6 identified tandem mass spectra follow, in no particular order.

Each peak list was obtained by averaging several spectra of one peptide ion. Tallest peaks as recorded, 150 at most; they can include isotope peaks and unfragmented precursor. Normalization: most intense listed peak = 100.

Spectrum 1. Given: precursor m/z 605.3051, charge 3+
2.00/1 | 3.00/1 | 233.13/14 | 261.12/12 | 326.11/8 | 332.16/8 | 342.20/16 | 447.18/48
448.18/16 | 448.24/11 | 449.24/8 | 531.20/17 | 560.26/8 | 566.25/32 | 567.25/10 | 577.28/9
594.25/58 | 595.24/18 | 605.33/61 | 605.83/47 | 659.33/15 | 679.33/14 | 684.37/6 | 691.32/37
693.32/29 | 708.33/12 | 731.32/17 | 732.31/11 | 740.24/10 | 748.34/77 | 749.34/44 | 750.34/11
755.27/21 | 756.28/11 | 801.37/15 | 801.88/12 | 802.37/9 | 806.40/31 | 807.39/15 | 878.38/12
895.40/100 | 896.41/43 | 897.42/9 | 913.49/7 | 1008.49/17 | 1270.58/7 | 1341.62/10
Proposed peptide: VLPYADFIFGNETEAK (confidence 0.99)
Calculated monoisotopic mass: 1812.8934 Da
Interpreted peaks: 448.24 y4, 577.28 y5, 691.32 y6, 748.34 y7, 895.40 y8, 1008.49 y9, 1270.58 y11, 1341.62 y12, 801.37 y14++, 659.33 b6, 806.40 b7, 731.32 y7-NH3, 878.38 y8-NH3, 233.13 int PY-CO, 261.12 int PY, 332.16 int PYA, 447.18 int PYAD, 448.18 int FGNE, 594.25 int PYADF, 595.24 int PYADF isotope, 749.34 y7 isotope, 750.34 y7 2nd isotope, 801.88 y14++ isotope, 802.37 y14++ 2nd isotope, 896.41 y8 isotope, 897.42 y8 2nd isotope

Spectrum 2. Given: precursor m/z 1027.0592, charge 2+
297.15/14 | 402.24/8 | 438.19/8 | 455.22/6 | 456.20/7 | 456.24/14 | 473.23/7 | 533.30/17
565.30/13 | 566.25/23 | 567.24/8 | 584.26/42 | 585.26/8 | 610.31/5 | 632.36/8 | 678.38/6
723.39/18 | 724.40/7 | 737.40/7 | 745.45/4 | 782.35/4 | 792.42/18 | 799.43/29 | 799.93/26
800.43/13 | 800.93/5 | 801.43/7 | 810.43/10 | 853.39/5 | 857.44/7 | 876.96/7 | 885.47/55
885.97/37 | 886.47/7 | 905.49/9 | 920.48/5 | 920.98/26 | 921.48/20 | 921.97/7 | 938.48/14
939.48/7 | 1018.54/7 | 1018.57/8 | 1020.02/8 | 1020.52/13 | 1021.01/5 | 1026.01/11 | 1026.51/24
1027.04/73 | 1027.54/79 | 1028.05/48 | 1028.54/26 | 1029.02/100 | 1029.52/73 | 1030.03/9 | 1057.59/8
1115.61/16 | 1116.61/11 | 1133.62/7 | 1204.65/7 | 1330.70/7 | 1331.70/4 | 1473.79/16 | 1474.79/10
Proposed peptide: VIQDPGLSQPLC[Carbamidomethyl]LVGSTLR (confidence 0.99)
Calculated monoisotopic mass: 2052.1038 Da
Interpreted peaks: 533.30 y5, 632.36 y6, 745.45 y7, 905.49 y8, 1018.57 y9, 1115.61 y10, 1330.70 y12, 799.43 y15++, 920.98 y17++, 456.24 b4, 610.31 b6, 723.39 b7, 810.43 b8, 938.48 b9, 792.42 b8-H2O, 920.48 b9-H2O, 1018.54 precursor-NH3++, 1027.04 precursor++, 724.40 b7 isotope, 799.93 y15++ isotope, 800.43 y15++ 2nd isotope, 800.93 y15++ 3rd isotope, 921.48 y17++ isotope, 921.97 y17++ 2nd isotope, 939.48 b9 isotope, 1027.54 precursor++ isotope, 1028.05 precursor++ 2nd isotope, 1028.54 precursor++ 3rd isotope, 1116.61 y10 isotope, 1331.70 y12 isotope

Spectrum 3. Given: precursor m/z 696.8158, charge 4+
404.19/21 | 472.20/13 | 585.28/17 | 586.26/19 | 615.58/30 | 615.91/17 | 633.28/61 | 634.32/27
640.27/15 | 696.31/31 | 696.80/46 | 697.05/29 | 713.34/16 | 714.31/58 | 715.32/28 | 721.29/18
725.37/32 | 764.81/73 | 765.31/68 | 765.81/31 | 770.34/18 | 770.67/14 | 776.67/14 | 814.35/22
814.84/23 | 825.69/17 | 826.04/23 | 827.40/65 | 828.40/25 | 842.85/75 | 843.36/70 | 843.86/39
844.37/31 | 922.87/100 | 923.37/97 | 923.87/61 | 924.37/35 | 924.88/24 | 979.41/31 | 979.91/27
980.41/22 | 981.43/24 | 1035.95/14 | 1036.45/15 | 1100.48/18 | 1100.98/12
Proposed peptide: YFFQQLIC[Carbamidomethyl]GVSYC[Carbamidomethyl]HHMQIC[Carbamidomethyl]HR (confidence 0.99)
Calculated monoisotopic mass: 2783.2342 Da
Interpreted peaks: 472.20 y3, 585.28 y4, 713.34 y5, 981.43 y7, 721.29 y10++, 764.81 y11++, 814.35 y12++, 842.85 y13++, 922.87 y14++, 615.58 y14+++, 979.41 y15++, 1035.95 y16++, 586.26 b4, 714.31 b5, 827.40 b6, 696.80 precursor++++, 404.19 int FQQ, 615.91 y14+++ isotope, 697.05 precursor++++ isotope, 715.32 b5 isotope, 765.31 y11++ isotope, 765.81 y11++ 2nd isotope, 814.84 y12++ isotope, 828.40 b6 isotope, 843.36 y13++ isotope, 843.86 y13++ 2nd isotope, 844.37 y13++ 3rd isotope, 923.37 y14++ isotope, 923.87 y14++ 2nd isotope, 924.37 y14++ 3rd isotope, 979.91 y15++ isotope, 980.41 y15++ 2nd isotope, 1036.45 y16++ isotope

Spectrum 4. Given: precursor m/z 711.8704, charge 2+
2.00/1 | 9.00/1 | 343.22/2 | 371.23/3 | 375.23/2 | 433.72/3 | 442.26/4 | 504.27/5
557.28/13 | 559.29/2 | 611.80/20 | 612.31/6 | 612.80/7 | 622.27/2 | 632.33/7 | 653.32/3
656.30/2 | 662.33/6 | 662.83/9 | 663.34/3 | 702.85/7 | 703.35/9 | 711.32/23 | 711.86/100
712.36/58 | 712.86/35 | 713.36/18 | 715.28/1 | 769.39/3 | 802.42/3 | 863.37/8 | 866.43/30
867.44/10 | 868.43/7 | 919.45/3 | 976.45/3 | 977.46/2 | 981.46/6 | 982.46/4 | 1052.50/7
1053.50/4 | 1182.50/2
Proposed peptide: VTGLADPHQESLR (confidence 0.99)
Calculated monoisotopic mass: 1421.7263 Da
Interpreted peaks: 375.23 y3, 504.27 y4, 632.33 y5, 769.39 y6, 866.43 y7, 433.72 y7++, 981.46 y8, 1052.50 y9, 611.80 y11++, 662.33 y12++, 371.23 b4, 442.26 b5, 557.28 b6, 919.45 b9, 653.32 y12-H2O++, 343.22 a4, 702.85 precursor-H2O++, 703.35 precursor-NH3++, 711.86 precursor++, 612.31 y11++ isotope, 612.80 y11++ 2nd isotope, 662.83 y12++ isotope, 663.34 y12++ 2nd isotope, 712.36 precursor++ isotope, 712.86 precursor++ 2nd isotope, 713.36 precursor++ 3rd isotope, 867.44 y7 isotope, 868.43 y7 2nd isotope, 982.46 y8 isotope, 1053.50 y9 isotope

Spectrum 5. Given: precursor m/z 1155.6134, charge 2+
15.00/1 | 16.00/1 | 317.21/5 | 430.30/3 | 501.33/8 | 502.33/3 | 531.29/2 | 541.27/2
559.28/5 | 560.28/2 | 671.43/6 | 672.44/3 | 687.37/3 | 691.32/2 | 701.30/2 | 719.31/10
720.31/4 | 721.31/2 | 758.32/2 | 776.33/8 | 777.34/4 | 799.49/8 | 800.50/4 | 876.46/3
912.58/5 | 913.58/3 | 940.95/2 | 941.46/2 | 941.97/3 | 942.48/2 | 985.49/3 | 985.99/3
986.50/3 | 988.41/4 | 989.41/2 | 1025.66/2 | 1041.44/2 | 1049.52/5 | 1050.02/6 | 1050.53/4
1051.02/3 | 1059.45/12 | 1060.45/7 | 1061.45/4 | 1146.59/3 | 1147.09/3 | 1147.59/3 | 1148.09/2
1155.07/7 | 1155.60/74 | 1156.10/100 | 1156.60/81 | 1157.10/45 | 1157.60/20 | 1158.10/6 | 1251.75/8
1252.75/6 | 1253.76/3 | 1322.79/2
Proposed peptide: VLGASMC[Carbamidomethyl]GPDAPEIIQGIAIAVK (confidence 0.99)
Calculated monoisotopic mass: 2309.2123 Da
Interpreted peaks: 317.21 y3, 430.30 y4, 501.33 y5, 671.43 y7, 799.49 y8, 912.58 y9, 1025.66 y10, 1251.75 y12, 1322.79 y13, 876.46 y17++, 941.97 y18++, 985.49 y19++, 1049.52 y21++, 559.28 b6, 719.31 b7, 776.33 b8, 988.41 b10, 1059.45 b11, 541.27 b6-H2O, 701.30 b7-H2O, 758.32 b8-H2O, 1041.44 b11-H2O, 531.29 a6, 691.32 a7, 1146.59 precursor-H2O++, 1155.60 precursor++, 502.33 y5 isotope, 560.28 b6 isotope, 672.44 y7 isotope, 720.31 b7 isotope, 721.31 b7 2nd isotope, 777.34 b8 isotope, 800.50 y8 isotope, 913.58 y9 isotope, 942.48 y18++ isotope, 985.99 y19++ isotope, 986.50 y19++ 2nd isotope, 989.41 b10 isotope, 1050.02 y21++ isotope, 1050.53 y21++ 2nd isotope, 1051.02 y21++ 3rd isotope, 1060.45 b11 isotope, 1061.45 b11 2nd isotope, 1147.09 precursor-H2O++ isotope, 1147.59 precursor-H2O++ 2nd isotope, 1148.09 precursor-H2O++ 3rd isotope, 1156.10 precursor++ isotope, 1156.60 precursor++ 2nd isotope, 1157.10 precursor++ 3rd isotope, 1252.75 y12 isotope, 1253.76 y12 2nd isotope

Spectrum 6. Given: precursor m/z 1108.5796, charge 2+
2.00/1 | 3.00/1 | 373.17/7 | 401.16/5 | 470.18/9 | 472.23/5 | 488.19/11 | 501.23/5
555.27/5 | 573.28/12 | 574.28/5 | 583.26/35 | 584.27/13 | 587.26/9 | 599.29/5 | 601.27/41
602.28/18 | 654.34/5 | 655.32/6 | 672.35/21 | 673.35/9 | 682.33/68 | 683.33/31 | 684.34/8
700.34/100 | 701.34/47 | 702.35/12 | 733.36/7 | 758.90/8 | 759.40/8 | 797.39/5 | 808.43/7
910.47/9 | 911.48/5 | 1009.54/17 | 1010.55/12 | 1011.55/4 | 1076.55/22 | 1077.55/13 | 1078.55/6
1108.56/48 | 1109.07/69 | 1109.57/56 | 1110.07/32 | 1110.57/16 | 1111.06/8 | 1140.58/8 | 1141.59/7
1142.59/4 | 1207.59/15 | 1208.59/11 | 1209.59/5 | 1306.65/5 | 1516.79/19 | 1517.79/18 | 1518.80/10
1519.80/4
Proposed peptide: TVGDDIVPLVMPFVEENITK (confidence 0.90)
Calculated monoisotopic mass: 2215.1446 Da
Interpreted peaks: 733.36 y6, 1076.55 y9, 1207.59 y10, 1306.65 y11, 1516.79 y13, 758.90 y13++, 808.43 y14++, 373.17 b4, 488.19 b5, 601.27 b6, 700.34 b7, 797.39 b8, 910.47 b9, 1009.54 b10, 1140.58 b11, 470.18 b5-H2O, 583.26 b6-H2O, 682.33 b7-H2O, 573.28 a6, 672.35 a7, 1108.56 precursor++, 401.16 int GDDI, 602.28 int PFVEE, 574.28 a6 isotope, 584.27 b6-H2O isotope, 673.35 a7 isotope, 683.33 b7-H2O isotope, 684.34 b7-H2O 2nd isotope, 701.34 b7 isotope, 702.35 b7 2nd isotope, 759.40 y13++ isotope, 911.48 b9 isotope, 1010.55 b10 isotope, 1011.55 b10 2nd isotope, 1077.55 y9 isotope, 1078.55 y9 2nd isotope, 1109.07 precursor++ isotope, 1109.57 precursor++ 2nd isotope, 1110.07 precursor++ 3rd isotope, 1141.59 b11 isotope, 1142.59 b11 2nd isotope, 1208.59 y10 isotope, 1209.59 y10 2nd isotope, 1517.79 y13 isotope, 1518.80 y13 2nd isotope, 1519.80 y13 3rd isotope

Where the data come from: The sample under study is from Zea mays. MS2 fragmentation method: CID.